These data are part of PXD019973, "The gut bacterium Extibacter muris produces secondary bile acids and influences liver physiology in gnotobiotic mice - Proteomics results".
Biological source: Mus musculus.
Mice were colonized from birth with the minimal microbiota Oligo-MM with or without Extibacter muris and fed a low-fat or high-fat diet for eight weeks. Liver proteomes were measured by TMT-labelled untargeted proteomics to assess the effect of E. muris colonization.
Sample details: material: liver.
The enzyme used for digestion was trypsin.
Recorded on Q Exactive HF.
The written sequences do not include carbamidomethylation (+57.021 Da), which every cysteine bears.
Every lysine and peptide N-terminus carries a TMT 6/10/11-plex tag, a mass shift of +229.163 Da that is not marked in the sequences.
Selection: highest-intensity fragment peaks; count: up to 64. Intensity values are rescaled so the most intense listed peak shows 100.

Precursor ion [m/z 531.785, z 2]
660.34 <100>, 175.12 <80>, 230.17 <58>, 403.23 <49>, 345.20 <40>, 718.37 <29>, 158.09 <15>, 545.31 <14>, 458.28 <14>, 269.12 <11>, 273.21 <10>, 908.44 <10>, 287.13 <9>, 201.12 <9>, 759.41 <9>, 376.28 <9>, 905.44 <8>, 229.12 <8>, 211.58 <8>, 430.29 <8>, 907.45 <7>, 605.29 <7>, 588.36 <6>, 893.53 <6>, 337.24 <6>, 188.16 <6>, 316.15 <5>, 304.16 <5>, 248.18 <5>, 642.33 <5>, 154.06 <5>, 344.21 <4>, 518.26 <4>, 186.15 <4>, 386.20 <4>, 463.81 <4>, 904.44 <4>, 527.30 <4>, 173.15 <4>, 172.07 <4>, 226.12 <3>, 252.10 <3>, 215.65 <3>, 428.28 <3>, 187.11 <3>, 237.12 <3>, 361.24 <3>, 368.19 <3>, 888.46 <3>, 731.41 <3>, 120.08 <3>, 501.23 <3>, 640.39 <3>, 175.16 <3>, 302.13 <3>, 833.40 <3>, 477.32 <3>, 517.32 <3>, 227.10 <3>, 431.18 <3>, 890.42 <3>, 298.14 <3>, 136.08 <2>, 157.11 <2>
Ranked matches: {"DISDVER": "very high"}
PTMs: only the fixed ones
Chemical formula: C41[13C]4H76N11[15N]O17
Monoisotopic mass: 1061.5556 Da
Share of listed intensity explained: 75%
Backbone bonds with an ion: 6 of 6
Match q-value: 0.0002
Organism: Mus musculus
Observed mass: 1061.555 Da
Order taken from the database: none
Peak labels: b4 660.34 | y1 175.12 | whole tag 230.17 | y3 403.23 | b1 345.20 | y6 718.37 | y1-NH3 158.09 | b3 545.31 | b2 458.28 | y2-NH3 287.13 | internal IS 201.12 | b5 759.41 | internal VE 229.12 | a2 430.29 | y5 605.29 | internal ISD 316.15 | y2 304.16 | b4-H2O 642.33 | y4 518.26 | y3-NH3 386.20 | b3-H2O 527.30 | b6 888.46 | a5 731.41 | y4-NH3 501.23 | internal SDV 302.13 | a3 517.32 | internal SDVE 431.18 | internal ISD-H2O 298.14 | y1-H2O 157.11